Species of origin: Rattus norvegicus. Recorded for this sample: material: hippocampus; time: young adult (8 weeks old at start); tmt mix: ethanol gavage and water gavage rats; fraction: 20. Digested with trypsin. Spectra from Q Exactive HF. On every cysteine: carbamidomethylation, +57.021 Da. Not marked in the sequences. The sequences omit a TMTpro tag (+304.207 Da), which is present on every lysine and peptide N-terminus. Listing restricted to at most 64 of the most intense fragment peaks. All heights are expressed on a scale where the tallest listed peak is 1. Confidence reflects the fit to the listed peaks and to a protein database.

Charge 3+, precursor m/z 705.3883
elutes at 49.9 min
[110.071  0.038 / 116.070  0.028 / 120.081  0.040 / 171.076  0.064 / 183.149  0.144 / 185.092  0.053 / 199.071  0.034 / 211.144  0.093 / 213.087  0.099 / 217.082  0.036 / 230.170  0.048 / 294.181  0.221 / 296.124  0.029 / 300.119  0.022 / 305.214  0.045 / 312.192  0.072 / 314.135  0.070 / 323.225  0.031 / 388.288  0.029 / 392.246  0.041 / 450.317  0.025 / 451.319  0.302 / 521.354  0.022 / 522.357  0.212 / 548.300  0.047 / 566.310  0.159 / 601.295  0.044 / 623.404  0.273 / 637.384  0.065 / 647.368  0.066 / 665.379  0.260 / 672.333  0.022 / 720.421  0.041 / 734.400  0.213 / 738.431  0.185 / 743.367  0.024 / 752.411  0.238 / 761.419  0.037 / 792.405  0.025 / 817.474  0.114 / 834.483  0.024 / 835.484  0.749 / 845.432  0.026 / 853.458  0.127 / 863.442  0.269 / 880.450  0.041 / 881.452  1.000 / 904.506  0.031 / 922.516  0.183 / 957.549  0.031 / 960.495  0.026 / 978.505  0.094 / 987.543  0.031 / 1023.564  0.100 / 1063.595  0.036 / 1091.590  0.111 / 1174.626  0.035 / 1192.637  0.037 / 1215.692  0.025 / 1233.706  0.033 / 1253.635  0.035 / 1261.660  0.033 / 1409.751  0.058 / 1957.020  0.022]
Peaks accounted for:
mz,ion
451.319,y1
522.357,y2
623.404,y3
738.431,y4
835.484,y5
922.516,y6
1023.564,y7
1233.706,y9
392.246,b1
566.310,b3
665.379,b4
752.411,b5
881.452,b6
978.505,b7
1091.590,b8
1192.637,b9
720.421,y4-H2O
817.474,y5-H2O
904.506,y6-H2O
1215.692,y9-H2O
548.300,b3-H2O
647.368,b4-H2O
734.400,b5-H2O
863.442,b6-H2O
960.495,b7-H2O
1174.626,b9-H2O
1261.660,b10-H2O
637.384,a4
853.458,a6
1063.595,a8
183.149,PL-CO internal
185.092,SP internal
199.071,SE-H2O internal
211.144,PL internal
213.087,PD internal
217.082,SE internal
294.181,PLT-H2O internal
296.124,SEP-H2O internal
300.119,SPD internal
312.192,PLT internal
314.135,SEP internal
305.214,tag ion
Candidate peptides:
  SSSVSEPLTSPDTAK, probability 99%
PTMs: only the fixed ones
Monoisotopic mass: 2113.1400 Da
Share of listed intensity explained: 89%
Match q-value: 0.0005
Species: Rattus norvegicus
Measured neutral mass: 2113.143 Da